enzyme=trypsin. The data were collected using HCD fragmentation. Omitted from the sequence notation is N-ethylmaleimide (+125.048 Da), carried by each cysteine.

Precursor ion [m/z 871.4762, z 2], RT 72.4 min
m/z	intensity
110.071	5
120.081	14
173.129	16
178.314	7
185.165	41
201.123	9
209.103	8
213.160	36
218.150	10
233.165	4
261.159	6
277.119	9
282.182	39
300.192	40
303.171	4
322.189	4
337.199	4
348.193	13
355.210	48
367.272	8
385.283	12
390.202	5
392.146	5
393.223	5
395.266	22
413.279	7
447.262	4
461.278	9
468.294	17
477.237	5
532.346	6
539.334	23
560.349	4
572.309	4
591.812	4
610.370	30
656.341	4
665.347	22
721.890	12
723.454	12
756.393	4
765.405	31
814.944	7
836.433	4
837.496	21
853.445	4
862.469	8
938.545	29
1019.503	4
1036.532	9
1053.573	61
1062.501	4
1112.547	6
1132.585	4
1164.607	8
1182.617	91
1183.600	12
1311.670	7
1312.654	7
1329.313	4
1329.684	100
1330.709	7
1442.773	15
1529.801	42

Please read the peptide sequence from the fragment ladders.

Precursor: m/z 871.4762; charge: 2+; neutral mass: 1740.938 Da.

y ladder (C-terminus first), start = water + proton (19.018):
y2 218.150: +199.132 = a gap that could be A + K
y3 355.210: +137.060 = H
y4 468.294: +113.084 = L/I
y5 539.334: +71.040 = A
y6 610.370: +71.036 = A
y7 723.454: +113.084 = L/I
y8 837.496: +114.042 = N
y9 938.545: +101.049 = T
y10 1053.573: +115.028 = D
y11 1182.617: +129.044 = E
y12 1329.684: +147.067 = F
y13 1442.773: +113.089 = L/I
y14 1529.801: +87.028 = S
Intact peptide (MH+) less the final y ion: 212.14 = a gap that could be L/I + V

b ladder (N-terminus first), start = proton (1.007):
b2 213.160: +212.153 = a gap that could be L/I + V
b3 300.192: +87.032 = S
b4 413.279: +113.087 = L/I
b5 560.349: +147.070 = F
b 1019.503: +459.154 = a gap of unknown composition
b 1132.585: +113.082 = L/I

These singly charged ions give only part of the sequence: [212.153 Da]SLFEDTNLAALH[199.132 Da]. L stands for leucine or isoleucine, which have the same mass.

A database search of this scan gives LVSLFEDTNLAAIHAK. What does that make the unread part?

Gap 212.153 -> LV (212.152)
Gap 199.132 -> AK (199.132)
Peptide mass: 1740.941 Da (calculated).

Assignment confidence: 99%
Fragment annotation: {"110.071": "immonium H", "120.081": "immonium F", "185.165": "a(2)", "201.123": "y(2)-NH3", "209.103": "HA internal", "213.160": "b(2)", "218.150": "y(2)", "233.165": "LF-CO internal", "261.159": "LF internal", "277.119": "FE internal", "282.182": "b(3)-H2O", "300.192": "b(3)", "322.189": "AIH internal", "337.199": "y(3)-H2O", "348.193": "SLF internal", "355.210": "y(3)", "385.283": "a(4)", "390.202": "LFE internal", "392.146": "FED internal", "393.223": "AAIH internal", "395.266": "b(4)-H2O", "413.279": "b(4)", "447.262": "VSLF internal", "468.294": "y(4)", "477.237": "SLFE internal", "539.334": "y(5)", "560.349": "b(5)", "591.812": "y(11)++", "610.370": "y(6)", "656.341": "y(12)-H2O++", "665.347": "y(12)++", "721.890": "y(13)++", "723.454": "y(7)", "756.393": "y(14)-H2O++", "765.405": "y(14)++", "814.944": "y(15)++", "837.496": "y(8)", "862.469": "p-H2O++", "938.545": "y(9)", "1019.503": "b(9)", "1053.573": "y(10)", "1132.585": "b(10)", "1164.607": "y(11)-H2O", "1182.617": "y(11)", "1311.670": "y(12)-H2O", "1312.654": "y(12)-NH3", "1329.684": "y(12)", "1442.773": "y(13)", "1529.801": "y(14)"}